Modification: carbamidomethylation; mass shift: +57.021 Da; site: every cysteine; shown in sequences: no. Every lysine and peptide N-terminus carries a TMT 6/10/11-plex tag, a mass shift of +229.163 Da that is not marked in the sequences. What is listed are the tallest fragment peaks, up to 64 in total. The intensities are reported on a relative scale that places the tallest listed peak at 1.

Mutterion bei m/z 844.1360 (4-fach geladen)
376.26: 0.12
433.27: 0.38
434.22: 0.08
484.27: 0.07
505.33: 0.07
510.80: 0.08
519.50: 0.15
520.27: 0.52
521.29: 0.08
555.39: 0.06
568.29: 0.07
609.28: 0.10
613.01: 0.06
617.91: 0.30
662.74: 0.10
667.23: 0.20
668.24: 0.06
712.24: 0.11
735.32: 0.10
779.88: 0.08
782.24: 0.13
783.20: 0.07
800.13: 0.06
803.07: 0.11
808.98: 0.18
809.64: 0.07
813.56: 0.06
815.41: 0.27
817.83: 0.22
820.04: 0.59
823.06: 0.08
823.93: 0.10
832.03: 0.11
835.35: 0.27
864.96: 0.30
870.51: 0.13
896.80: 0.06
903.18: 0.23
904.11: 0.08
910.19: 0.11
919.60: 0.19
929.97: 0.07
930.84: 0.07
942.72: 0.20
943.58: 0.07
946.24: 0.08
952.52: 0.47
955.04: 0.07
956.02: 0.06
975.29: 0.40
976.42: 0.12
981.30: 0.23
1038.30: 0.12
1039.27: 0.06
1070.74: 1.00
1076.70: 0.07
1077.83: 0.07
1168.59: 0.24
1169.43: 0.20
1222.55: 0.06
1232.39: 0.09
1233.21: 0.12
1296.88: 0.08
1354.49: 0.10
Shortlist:
1) TEGDS(+79.97)PAAALS(+79.97)PQMHQEPVQQDFSGK [fair]
2) T(+79.97)EGDSPAAALS(+79.97)PQMHQEPVQQDFSGK [speculative]
Same sequence; the site is what is uncertain.
From protein: Ankyrin-2 (Ank2, Q8C8R3)
Residues: 3682-3707
Observed mass: 3372.515 Da
Matched peaks (top candidate):
376.26: 0.12 y(1)
433.27: 0.38 y(2)
434.22: 0.08 y(2) M+1
484.27: 0.07 unknown
505.33: 0.07 unknown
510.80: 0.08 unknown
519.50: 0.15 unknown
520.27: 0.52 y(3)
521.29: 0.08 y(3) M+1
555.39: 0.06 unknown
568.29: 0.07 unknown
609.28: 0.10 unknown
613.01: 0.06 unknown
617.91: 0.30 y(9)^2
662.74: 0.10 unknown
667.23: 0.20 y(4)
668.24: 0.06 y(4) M+1
712.24: 0.11 unknown
735.32: 0.10 unknown
779.88: 0.08 unknown
782.24: 0.13 y(5)
783.20: 0.07 y(5) M+1
800.13: 0.06 unknown
803.07: 0.11 y(19)^3
808.98: 0.18 unknown
809.64: 0.07 unknown
813.56: 0.06 unknown
815.41: 0.27 unknown
817.83: 0.22 unknown
820.04: 0.59 parent-H3PO4^4
823.06: 0.08 unknown
823.93: 0.10 unknown
832.03: 0.11 unknown
835.35: 0.27 unknown
864.96: 0.30 unknown
870.51: 0.13 unknown
896.80: 0.06 unknown
903.18: 0.23 unknown
904.11: 0.08 unknown
910.19: 0.11 y(6)
919.60: 0.19 unknown
929.97: 0.07 unknown
930.84: 0.07 unknown
942.72: 0.20 unknown
943.58: 0.07 unknown
946.24: 0.08 unknown
952.52: 0.47 unknown
955.04: 0.07 unknown
956.02: 0.06 unknown
975.29: 0.40 unknown
976.42: 0.12 unknown
981.30: 0.23 unknown
1038.30: 0.12 b(8) or y(7)
1039.27: 0.06 unknown
1070.74: 1.00 b(17)^2
1076.70: 0.07 y(16)^2
1077.83: 0.07 unknown
1168.59: 0.24 y(18)^2 or b(19)^2
1169.43: 0.20 unknown
1222.55: 0.06 b(10)
1232.39: 0.09 b(20)^2
1233.21: 0.12 unknown
1296.88: 0.08 b(21)^2
1354.49: 0.10 b(22)^2

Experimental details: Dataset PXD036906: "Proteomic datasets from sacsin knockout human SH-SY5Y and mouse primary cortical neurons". The specimen is from Mus musculus. Protein digestion was performed with trypsin. Frag. method: CID. Fragment masses are of low resolution, good to about 0.5 m/z.